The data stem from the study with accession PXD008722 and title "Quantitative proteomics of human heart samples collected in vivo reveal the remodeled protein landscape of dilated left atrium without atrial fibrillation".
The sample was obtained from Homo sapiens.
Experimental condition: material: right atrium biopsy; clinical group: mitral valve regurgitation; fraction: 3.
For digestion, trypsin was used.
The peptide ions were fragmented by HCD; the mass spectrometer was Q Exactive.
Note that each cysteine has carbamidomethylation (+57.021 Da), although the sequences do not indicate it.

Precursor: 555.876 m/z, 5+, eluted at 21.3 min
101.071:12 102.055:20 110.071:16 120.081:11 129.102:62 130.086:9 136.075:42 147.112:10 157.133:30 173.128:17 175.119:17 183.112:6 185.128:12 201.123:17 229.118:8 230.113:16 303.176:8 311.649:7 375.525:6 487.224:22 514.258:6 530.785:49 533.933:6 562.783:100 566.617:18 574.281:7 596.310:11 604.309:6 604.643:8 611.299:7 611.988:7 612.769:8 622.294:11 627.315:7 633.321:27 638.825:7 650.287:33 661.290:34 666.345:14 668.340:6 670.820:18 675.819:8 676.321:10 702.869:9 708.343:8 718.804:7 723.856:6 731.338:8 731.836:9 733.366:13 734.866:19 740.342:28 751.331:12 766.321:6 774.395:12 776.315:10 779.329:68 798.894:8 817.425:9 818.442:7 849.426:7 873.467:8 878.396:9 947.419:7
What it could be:
- NRESYEVSLTQKTDPSVRPM[+15.9949]HER: 0.99
Formula: C115H187N37O41S | Calculated mass: 2774.3406 Da | Intensity explained: 63% | Backbone bonds with an ion: 12 of 22 | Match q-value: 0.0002 | Taxon: Homo sapiens | Neutral mass: 2774.344 Da | Residues whose order the peaks leave open: N1-S4, T13-D14, S16-E22
Peak identities:
* 562.783 = y9++
* 779.329 = b6
* 530.785 = y9-CH4SO++
* 136.075 = imm(Y)
* 650.287 = b5
* 633.321 = y16+++
* 487.224 = b4
* 102.055 = imm(E)
* 734.866 = y12++
* 566.617 = y14+++
* 670.820 = y11++
* 175.119 = y1
* 201.123 = SL internal
* 173.128 = SL-CO internal
* 230.113 = TQ internal
* 110.071 = imm(H)
* 666.345 = y17+++
* 101.071 = imm(Q)
* 751.331 = a6
* 622.294 = a5
* 878.396 = b7
* 702.869 = y12-CH4SO++
* 817.425 = y14-CH4SO++
* 604.643 = y15+++ isotope
* 798.894 = y13++
* 229.118 = EV internal
* 849.426 = y14++
* 638.825 = y11-CH4SO++
* 947.419 = b8-H2O
* 604.309 = y15+++
* 514.258 = y8++
* 375.525 = y9+++
* 183.112 = SL-H2O internal